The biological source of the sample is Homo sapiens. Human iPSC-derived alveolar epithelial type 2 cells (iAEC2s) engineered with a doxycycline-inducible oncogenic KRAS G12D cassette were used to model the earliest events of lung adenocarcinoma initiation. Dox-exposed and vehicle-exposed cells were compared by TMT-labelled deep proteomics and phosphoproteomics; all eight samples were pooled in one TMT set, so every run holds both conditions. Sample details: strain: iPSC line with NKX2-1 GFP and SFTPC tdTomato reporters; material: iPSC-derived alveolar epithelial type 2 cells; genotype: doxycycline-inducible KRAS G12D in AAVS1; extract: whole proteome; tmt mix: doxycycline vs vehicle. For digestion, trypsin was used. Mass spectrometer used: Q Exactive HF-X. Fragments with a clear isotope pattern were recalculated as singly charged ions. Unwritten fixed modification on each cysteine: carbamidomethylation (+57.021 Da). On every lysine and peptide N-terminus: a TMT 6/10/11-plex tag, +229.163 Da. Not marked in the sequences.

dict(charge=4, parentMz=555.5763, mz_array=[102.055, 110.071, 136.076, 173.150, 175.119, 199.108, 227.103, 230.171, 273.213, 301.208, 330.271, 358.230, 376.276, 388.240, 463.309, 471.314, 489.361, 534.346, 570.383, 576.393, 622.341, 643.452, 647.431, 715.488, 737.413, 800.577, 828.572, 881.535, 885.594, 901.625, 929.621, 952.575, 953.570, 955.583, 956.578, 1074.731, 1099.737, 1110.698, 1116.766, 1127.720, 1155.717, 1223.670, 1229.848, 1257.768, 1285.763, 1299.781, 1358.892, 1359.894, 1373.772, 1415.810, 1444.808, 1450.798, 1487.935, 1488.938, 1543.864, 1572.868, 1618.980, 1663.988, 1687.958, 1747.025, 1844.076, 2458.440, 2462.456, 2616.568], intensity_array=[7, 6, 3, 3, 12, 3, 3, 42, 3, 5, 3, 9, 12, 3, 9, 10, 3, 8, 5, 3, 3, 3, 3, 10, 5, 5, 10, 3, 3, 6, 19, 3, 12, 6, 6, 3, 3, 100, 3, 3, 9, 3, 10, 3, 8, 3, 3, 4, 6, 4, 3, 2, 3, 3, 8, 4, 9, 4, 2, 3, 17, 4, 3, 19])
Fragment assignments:
  102.055 immonium E
  230.171 cleaved tag
  358.230 b1
  376.276 y1
  463.309 y2
  471.314 b2
  534.346 y3
  570.383 b3
  647.431 y4
  1373.772 b8
  1444.808 b9
  1572.868 b10
Sequences that fit:
#1 QLVSDEDKAQLASK (0.99)
Mods: only the fixed ones
Calculated monoisotopic mass: 2218.2777 Da
Backbone bonds with an ion: 9 of 13
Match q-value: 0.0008
Measured neutral mass: 2218.276 Da